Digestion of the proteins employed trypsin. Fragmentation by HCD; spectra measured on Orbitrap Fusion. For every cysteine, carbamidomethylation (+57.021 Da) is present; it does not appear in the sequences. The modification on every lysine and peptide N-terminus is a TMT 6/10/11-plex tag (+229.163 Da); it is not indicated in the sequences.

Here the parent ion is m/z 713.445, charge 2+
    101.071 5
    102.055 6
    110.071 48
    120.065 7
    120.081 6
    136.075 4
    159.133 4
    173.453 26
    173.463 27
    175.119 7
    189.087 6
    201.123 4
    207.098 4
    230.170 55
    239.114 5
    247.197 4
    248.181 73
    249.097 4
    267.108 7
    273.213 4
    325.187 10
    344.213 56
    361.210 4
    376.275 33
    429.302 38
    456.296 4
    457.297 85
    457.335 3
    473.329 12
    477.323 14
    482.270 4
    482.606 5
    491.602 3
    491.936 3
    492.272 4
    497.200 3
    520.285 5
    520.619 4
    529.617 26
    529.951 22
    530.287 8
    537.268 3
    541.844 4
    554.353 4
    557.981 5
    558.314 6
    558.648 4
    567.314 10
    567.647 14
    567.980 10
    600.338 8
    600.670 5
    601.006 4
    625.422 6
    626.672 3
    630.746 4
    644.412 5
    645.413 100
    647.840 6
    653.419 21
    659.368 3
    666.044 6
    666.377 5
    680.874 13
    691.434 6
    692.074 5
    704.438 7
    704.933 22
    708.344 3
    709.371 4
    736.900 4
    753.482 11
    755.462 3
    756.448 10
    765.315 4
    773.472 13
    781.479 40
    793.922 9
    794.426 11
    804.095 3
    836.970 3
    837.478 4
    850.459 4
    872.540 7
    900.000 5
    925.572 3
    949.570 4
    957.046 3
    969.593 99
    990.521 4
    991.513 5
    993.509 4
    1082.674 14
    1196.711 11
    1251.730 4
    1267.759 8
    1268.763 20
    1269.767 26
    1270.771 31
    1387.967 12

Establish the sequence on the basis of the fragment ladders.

The neutral mass of the precursor (m/z 713.445, 2+) is 1424.875 Da.

y fragments, read from the C-terminus, starting with one water and one proton (19.018):
y1 376.275: +357.257 = K(+229.16)
y2 477.323: +101.048 = T
y4 645.413: +168.090 = a mass that would fit A + P
y5 773.472: +128.059 = Q
y6 872.540: +99.068 = V
y7 969.593: +97.053 = P
y8 1082.674: +113.081 = L/I
What remains between the final y ion and the whole peptide (MH+)? 343.21 = N with the terminal +229.16

From the N-terminus, the b series, with one proton (1.007) as its origin:
b1 344.213: +343.206 = N with the terminal +229.16
b2 457.297: +113.084 = L/I
b3 554.353: +97.056 = P
b4 653.419: +99.066 = V
b5 781.479: +128.060 = Q
b7 949.570: +168.091 = a mass that would fit A + P
From the final b ion to the full peptide (MH+, water subtracted): 458.30 = a mass that would fit K(+229.16) + T

That gives NLPVQ<gap 168.091>TK; these steps do not settle the rest. Read L as L or I.

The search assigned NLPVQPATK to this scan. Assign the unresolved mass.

168.091 Da is PA, whose residues add up to 168.090.
Calculated mass 1424.876 Da; observed 1424.875 Da.

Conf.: 0.99
Ions assigned: y(1) at 376.275; y(2) at 477.323; y(4) at 645.413; y(5) at 773.472; y(6) at 872.540; y(7) at 969.593; y(8) at 1082.674; y(8) 2+ at 541.844; b(1) at 344.213; b(2) at 457.297; b(3) at 554.353; b(4) at 653.419; b(5) at 781.479; b(7) at 949.570; y(5)-H2O at 755.462; y(5)-NH3 at 756.448; a(2) at 429.302; a(4) at 625.422; a(5) at 753.482; parent-H2O 2+ at 704.438; parent-NH3 2+ at 704.933; int. PVQ at 325.187; Imm-Q at 101.071; tag ion at 230.170